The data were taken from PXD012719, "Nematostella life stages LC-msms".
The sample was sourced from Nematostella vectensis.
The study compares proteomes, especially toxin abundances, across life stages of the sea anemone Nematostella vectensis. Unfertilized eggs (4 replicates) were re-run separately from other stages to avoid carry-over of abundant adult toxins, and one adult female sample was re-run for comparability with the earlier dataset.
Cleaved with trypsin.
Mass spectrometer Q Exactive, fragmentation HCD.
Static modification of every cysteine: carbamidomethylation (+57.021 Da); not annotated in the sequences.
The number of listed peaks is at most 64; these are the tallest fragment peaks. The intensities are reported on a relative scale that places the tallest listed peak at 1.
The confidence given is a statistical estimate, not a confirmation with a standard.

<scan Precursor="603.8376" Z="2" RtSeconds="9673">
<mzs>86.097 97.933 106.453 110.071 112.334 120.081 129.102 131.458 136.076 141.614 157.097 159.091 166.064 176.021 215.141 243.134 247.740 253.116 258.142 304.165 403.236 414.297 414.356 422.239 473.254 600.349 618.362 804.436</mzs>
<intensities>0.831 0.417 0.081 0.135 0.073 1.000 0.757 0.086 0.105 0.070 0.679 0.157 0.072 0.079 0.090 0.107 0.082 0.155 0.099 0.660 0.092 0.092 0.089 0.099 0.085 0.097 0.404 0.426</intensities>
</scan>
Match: [+43.0058]-IFVWPVFQK (confidence 90%)
Formula: C62H87N13O12 | Calculated mass: 1205.6597 Da | Bond coverage: 5 of 8 | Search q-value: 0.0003 | From protein: Band 7 domain-containing protein (NEMVEDRAFT_v1g160746, A7RMZ4) | Species: Nematostella vectensis | Measured neutral mass: 1205.661 Da | Residues whose order the peaks leave open: P5-V6, F7-K9
Fragment matches:
86.097 → immonium L/I
120.081 → immonium F
129.102 → a1
157.097 → b1
159.091 → immonium W
258.142 → y2-NH3
304.165 → b2
403.236 → b3
422.239 → y3
618.362 → y5
804.436 → y6